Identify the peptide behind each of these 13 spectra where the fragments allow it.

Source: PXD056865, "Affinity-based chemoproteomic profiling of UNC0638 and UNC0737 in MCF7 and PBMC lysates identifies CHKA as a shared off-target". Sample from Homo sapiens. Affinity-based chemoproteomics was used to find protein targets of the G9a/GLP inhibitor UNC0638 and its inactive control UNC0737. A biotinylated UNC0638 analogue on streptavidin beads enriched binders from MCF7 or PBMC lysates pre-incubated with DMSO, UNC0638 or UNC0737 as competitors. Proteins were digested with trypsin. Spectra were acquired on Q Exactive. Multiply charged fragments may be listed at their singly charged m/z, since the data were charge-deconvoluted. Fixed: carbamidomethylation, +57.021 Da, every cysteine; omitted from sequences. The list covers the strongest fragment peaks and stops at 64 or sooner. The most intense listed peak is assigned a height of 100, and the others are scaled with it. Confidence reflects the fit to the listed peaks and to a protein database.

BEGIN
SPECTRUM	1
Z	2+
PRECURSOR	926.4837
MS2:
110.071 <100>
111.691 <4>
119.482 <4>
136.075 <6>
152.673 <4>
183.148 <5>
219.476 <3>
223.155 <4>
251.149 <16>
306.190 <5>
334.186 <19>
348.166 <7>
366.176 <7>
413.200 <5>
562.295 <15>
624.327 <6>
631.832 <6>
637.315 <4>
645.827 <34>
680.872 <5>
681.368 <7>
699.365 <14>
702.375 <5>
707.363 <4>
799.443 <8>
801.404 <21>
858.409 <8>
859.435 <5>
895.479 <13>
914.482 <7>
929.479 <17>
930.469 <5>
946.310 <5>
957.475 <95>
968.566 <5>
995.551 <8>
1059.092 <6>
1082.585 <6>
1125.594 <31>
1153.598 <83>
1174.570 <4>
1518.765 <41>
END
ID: [Carbamyl]-DSPRYPVVPVHLDTTI 25%
Fragment matches:
699.365  y6
895.479  y8
858.409  b7
957.475  b8
1153.598  b10
645.827  b11++
702.375  b12++
1518.765  b13
637.315  b11-NH3++
801.404  b14-H2O++
929.479  a8
1125.594  a10
223.155  int HL-CO
251.149  int HL
334.186  int PVH
366.176  int HLD
562.295  int PVHLD
110.071  H immonium
136.075  Y immonium

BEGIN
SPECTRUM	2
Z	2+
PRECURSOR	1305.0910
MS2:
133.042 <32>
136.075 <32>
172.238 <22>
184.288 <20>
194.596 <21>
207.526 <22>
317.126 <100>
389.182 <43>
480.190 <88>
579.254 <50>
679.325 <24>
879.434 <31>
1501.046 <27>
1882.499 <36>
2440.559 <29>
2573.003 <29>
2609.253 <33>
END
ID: [Carbamyl]-LCYVALDFEQEM[Oxidation]ATAASSSSLEK 40%
Fragment matches:
879.434  y9
317.126  b2
480.190  b3
579.254  b4
133.042  C(cam) immonium
136.075  Y immonium

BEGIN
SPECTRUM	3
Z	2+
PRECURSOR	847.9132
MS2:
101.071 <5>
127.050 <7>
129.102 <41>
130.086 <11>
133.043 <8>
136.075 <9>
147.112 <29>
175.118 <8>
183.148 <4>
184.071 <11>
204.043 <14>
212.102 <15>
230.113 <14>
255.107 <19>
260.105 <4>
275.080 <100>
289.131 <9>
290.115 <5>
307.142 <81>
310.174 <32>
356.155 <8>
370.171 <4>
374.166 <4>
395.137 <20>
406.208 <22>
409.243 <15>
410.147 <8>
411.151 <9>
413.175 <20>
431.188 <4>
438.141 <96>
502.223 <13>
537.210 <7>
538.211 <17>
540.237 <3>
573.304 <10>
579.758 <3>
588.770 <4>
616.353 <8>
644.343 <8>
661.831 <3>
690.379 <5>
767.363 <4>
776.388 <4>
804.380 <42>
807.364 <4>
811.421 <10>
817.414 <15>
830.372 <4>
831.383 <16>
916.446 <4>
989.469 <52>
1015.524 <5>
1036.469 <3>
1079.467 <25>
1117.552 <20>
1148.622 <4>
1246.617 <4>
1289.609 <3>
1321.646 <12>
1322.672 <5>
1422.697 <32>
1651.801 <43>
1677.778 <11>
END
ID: [Carbamyl]-TQTGFKGDSGGPLVCK 90%
Modified residues: carbamylation on the N-terminus
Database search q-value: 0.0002
Fragment matches:
147.112  y1
307.142  y2
406.208  y3
616.353  y5
817.414  y8
989.469  y10
1117.552  y11
1321.646  y13
1422.697  y14
374.166  b3
431.188  b4
1079.467  b11
540.237  b11++
588.770  b12++
1289.609  b13
129.102  y1-H2O
130.086  y1-NH3
289.131  y2-H2O
290.115  y2-NH3
1246.617  y12-H2O
767.363  y15-NH3++
255.107  b2-H2O
356.155  b3-H2O
413.175  b4-H2O
579.758  b12-H2O++
212.102  int GGP
101.071  Q immonium
133.043  C(cam) immonium

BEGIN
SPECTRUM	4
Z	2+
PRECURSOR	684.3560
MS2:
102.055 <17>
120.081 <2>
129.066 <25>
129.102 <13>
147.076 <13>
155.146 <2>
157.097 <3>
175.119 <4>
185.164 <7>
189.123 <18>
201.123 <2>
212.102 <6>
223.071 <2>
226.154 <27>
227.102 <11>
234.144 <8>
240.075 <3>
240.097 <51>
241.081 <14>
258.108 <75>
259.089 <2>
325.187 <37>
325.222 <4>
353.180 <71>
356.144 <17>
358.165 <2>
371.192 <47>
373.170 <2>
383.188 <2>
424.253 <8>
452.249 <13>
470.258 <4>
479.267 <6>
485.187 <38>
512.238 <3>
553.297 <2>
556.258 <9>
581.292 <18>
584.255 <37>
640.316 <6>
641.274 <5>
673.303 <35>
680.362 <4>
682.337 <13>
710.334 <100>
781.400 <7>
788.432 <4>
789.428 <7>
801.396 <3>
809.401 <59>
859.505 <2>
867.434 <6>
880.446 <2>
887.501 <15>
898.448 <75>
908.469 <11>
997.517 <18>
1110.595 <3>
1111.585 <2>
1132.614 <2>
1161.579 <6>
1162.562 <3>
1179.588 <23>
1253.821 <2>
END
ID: EQIVPKPEEEVA 99%
Modified residues: none
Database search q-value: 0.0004
Fragment matches:
189.123  y2
673.303  y6
801.396  y7
898.448  y8
997.517  y9
1110.595  y10
258.108  b2
371.192  b3
470.258  b4
1179.588  b10
880.446  y8-H2O
240.097  b2-H2O
241.081  b2-NH3
353.180  b3-H2O
452.249  b4-H2O
1161.579  b10-H2O
1162.562  b10-NH3
581.292  b10-H2O++
102.055  a1
226.154  int PK
227.102  int PE
325.222  int VPK
356.144  int PEE
485.187  int PEEE
584.255  int PEEEV
710.334  int PKPEEE

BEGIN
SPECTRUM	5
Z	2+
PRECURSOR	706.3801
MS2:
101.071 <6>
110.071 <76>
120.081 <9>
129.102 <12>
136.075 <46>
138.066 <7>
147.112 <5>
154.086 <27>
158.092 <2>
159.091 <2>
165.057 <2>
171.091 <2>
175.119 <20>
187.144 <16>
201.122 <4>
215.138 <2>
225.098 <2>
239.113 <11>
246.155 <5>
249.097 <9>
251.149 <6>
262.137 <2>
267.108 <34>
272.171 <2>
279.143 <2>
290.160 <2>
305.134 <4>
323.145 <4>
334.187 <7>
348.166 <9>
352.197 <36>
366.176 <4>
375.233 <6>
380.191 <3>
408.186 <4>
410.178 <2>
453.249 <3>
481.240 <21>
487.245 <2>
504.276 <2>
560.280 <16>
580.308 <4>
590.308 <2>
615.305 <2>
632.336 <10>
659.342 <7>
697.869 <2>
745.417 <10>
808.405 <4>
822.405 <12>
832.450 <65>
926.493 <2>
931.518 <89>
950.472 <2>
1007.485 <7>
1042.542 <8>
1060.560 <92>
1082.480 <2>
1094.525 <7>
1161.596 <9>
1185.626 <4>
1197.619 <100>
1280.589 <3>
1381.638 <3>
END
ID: QLQN[Ammonia-loss]ISLAAASGGAK 35%
Fragment matches:
147.112  y1
632.336  y8
745.417  y9
832.450  y10
1042.542  y12
580.308  b5
129.102  y1-H2O
201.122  y2-NH3
615.305  y8-NH3
352.197  b3-H2O
101.071  a1
697.869  precursor-NH3++

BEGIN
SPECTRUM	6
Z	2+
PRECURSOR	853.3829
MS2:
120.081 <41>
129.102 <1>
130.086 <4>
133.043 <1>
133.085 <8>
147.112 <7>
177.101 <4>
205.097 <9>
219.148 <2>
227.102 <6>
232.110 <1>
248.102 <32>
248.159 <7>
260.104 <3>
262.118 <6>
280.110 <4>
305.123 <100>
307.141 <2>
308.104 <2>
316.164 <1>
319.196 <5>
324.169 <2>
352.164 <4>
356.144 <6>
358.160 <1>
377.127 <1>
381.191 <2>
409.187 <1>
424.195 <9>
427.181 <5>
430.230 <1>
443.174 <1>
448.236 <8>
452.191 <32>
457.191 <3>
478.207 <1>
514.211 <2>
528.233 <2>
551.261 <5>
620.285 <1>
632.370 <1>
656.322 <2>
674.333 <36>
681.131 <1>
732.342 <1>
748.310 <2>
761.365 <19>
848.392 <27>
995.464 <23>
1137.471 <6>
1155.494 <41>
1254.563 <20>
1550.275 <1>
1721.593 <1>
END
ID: [Carbamyl]-GFGFVCFSSPEEATK 90%
Modified residues: carbamylation on the N-terminus
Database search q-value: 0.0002
Fragment matches:
147.112  y1
248.159  y2
319.196  y3
448.236  y4
674.333  y6
761.365  y7
848.392  y8
995.464  y9
1155.494  y10
1254.563  y11
248.102  b2
305.123  b3
452.191  b4
551.261  b5
129.102  y1-H2O
130.086  y1-NH3
430.230  y4-H2O
656.322  y6-H2O
424.195  a4
177.101  int FG-CO
205.097  int FG
227.102  int PE
232.110  int VC-CO
260.104  int VC
280.110  int CF-CO
308.104  int CF
352.164  int FGF
356.144  int PEE
427.181  int PEEA
443.174  int SPEE
120.081  F immonium
133.043  C(cam) immonium

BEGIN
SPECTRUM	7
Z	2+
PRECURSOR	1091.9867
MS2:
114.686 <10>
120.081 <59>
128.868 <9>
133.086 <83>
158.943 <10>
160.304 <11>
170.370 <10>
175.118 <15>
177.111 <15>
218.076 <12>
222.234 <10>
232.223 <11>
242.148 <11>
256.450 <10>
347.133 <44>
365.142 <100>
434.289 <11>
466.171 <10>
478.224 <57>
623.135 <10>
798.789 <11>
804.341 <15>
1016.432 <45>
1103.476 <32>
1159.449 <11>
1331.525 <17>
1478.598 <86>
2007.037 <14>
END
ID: [Carbamyl]-SSFLQVFNNSPDESSYYR 85%
Modified residues: carbamylation on the N-terminus
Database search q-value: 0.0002
Fragment matches:
175.118  y1
804.341  y6
1016.432  y8
1103.476  y9
1331.525  y11
1478.598  y12
218.076  b2
365.142  b3
478.224  b4
347.133  b3-H2O
242.148  int LQ
120.081  F immonium

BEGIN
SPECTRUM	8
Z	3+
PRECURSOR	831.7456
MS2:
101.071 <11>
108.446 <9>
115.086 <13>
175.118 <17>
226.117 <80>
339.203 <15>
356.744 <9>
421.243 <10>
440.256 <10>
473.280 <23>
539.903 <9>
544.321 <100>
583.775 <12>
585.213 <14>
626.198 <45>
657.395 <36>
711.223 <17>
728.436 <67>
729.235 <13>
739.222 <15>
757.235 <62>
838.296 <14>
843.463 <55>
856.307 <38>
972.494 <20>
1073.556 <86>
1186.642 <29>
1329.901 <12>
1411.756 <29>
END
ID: QSGVDDMVLLPQITEDAIAANLR plus an aluminium ion in place of three protons (+23.958 Da), site not determined 90%
Fragment matches:
175.118  y1
473.280  y4
544.321  y5
657.395  y6
728.436  y7
843.463  y8
972.494  y9
1073.556  y10
1186.642  y11
1411.756  y13
626.198  b6
757.235  b7
856.307  b8
739.222  b7-H2O
838.296  b8-H2O
101.071  a1
729.235  a7
226.117  int PQ
339.203  int LPQ

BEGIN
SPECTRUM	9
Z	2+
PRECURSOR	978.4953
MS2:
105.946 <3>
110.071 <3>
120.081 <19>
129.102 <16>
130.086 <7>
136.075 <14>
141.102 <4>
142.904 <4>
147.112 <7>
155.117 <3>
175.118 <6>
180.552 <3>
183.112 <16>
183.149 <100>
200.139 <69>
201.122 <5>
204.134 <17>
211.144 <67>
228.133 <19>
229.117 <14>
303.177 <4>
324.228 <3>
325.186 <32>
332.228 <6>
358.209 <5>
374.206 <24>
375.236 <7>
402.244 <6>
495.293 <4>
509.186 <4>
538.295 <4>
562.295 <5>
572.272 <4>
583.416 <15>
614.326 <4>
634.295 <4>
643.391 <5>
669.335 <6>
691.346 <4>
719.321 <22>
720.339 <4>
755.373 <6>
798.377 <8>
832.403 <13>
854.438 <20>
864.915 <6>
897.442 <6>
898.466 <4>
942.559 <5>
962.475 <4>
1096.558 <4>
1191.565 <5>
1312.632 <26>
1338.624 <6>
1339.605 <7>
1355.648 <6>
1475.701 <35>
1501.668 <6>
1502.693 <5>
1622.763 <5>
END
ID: NLPIYSEEIVEMYK[Carbamyl]GK 30%
Fragment matches:
147.112  y1
204.134  y2
375.236  y3
538.295  y4
669.335  y5
798.377  y6
897.442  y7
1355.648  y11
228.133  b2
325.186  b3
129.102  y1-H2O
130.086  y1-NH3
358.209  y3-NH3
1338.624  y11-NH3
1501.668  y12-NH3
200.139  a2
324.228  int LPI
374.206  int PIY
509.186  int YSEE
719.321  int PIYSEE
136.075  Y immonium

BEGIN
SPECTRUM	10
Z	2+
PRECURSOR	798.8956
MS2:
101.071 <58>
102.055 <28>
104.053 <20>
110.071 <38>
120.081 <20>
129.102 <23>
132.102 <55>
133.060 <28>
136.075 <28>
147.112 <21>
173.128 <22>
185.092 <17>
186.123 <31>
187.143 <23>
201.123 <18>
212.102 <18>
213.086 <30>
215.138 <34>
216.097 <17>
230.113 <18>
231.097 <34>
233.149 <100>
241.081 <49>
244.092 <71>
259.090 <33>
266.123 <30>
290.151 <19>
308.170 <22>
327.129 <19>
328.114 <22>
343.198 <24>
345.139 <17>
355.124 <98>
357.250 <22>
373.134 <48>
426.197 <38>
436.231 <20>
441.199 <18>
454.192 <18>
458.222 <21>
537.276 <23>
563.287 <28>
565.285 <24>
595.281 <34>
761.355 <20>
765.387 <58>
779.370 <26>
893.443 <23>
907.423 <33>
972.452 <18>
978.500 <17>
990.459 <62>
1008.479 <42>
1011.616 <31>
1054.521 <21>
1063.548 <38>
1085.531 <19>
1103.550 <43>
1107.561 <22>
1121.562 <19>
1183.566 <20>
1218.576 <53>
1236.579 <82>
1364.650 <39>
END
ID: EENVGLHQTLDQTL 99%
Modified residues: none
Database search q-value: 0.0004
Fragment matches:
132.102  y1
233.149  y2
259.090  b2
373.134  b3
779.370  b7
907.423  b8
1008.479  b9
1121.562  b10
1236.579  b11
1364.650  b12
215.138  y2-H2O
343.198  y3-H2O
458.222  y4-H2O
1107.561  y10-H2O
241.081  b2-H2O
355.124  b3-H2O
454.192  b4-H2O
761.355  b7-H2O
990.459  b9-H2O
1103.550  b10-H2O
1218.576  b11-H2O
102.055  a1
231.097  a2
345.139  a3
212.102  int QT-H2O
216.097  int EN-CO
230.113  int QT
244.092  int EN
266.123  int HQ
308.170  int GLH
436.231  int GLHQ
101.071  Q immonium
110.071  H immonium

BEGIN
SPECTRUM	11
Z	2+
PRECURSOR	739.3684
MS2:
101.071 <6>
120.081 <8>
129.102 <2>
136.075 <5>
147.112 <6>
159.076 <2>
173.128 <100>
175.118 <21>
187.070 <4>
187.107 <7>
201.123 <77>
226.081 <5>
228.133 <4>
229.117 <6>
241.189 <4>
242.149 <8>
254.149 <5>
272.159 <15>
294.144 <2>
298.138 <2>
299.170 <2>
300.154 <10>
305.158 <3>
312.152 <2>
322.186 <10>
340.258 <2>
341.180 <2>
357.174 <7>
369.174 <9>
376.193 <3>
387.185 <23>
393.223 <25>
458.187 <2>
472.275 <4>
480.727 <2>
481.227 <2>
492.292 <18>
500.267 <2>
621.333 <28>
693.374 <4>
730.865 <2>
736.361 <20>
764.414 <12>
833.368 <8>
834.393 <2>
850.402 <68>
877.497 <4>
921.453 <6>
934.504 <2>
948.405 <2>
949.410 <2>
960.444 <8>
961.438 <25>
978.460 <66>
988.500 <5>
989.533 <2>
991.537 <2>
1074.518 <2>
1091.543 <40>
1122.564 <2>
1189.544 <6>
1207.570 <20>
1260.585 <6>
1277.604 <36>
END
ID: SLADLQNDEVAFR 99%
Modified residues: none
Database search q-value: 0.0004
Fragment matches:
175.118  y1
322.186  y2
393.223  y3
492.292  y4
621.333  y5
736.361  y6
850.402  y7
978.460  y8
1091.543  y9
1277.604  y11
201.123  b2
272.159  b3
387.185  b4
500.267  b5
305.158  y2-NH3
376.193  y3-NH3
833.368  y7-NH3
960.444  y8-H2O
961.438  y8-NH3
480.727  y8-H2O++
1074.518  y9-NH3
1189.544  y10-NH3
1260.585  y11-NH3
254.149  b3-H2O
369.174  b4-H2O
173.128  a2
472.275  a5
159.076  int AD-CO
187.070  int AD
229.117  int DL
242.149  int LQ
300.154  int LAD
357.174  int DLQ
458.187  int NDEV
101.071  Q immonium
120.081  F immonium

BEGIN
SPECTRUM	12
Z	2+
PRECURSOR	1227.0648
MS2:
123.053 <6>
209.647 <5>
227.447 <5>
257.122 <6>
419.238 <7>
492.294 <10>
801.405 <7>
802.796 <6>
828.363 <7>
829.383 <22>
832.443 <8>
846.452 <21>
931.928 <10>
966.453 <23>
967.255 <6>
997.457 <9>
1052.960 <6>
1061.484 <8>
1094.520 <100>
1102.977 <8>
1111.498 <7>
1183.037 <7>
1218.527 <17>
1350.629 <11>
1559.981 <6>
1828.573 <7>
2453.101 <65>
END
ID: RAACEQLHQQQQQQQEETAAA 90%
Modified residues: only the fixed ones
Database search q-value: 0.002
Fragment matches:
829.383  b7
966.453  b8
1094.520  b9
1350.629  b11
931.928  b15++
1111.498  b18++
1102.977  b18-NH3++
801.405  a7
1218.527  precursor-NH3++
2453.101  precursor
257.122  int QQ

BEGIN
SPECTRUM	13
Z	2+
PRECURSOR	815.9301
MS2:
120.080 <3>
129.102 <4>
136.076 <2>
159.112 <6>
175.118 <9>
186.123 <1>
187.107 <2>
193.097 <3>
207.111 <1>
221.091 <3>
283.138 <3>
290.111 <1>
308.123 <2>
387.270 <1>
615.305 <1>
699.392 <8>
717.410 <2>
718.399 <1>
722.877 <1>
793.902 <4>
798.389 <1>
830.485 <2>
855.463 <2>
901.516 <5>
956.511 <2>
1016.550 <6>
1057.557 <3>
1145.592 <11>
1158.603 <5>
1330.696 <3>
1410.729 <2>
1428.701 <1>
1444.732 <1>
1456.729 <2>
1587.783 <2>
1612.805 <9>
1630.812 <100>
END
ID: SVNGKEDAIW[Oxidation]NLLR 70%
Fragment matches:
175.118  y1
717.410  y5
830.485  y6
901.516  y7
1016.550  y8
1145.592  y9
1330.696  y11
1444.732  y12
722.877  y12++
187.107  b2
615.305  b6
1456.729  b13
283.138  b3-H2O
159.112  a2